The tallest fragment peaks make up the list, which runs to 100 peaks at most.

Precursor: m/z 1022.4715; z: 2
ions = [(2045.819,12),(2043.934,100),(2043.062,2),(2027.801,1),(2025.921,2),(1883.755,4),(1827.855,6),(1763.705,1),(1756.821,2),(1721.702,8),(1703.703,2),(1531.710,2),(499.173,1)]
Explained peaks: [(1531.710, "y13"), (1756.821, "y15 +PQ"), (1827.855, "y16 +A"), (2043.934, "parent")]
Sequence: TDAPQPDVKDEEGKEEEK
Confidence in the match: tentative
Observed mass: 2042.928 Da

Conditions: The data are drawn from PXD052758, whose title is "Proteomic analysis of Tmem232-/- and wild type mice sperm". This one is from Mus musculus. Conditions of this sample: material: sperm from caudal epididymis; time: 8 weeks old; multiplexed genotypes: Tmem232 knockout and wild type. The peptides come from proteins digested with trypsin. The instrument in this experiment was timsTOF Pro. Charge deconvolution was applied to those fragments whose charge was readable.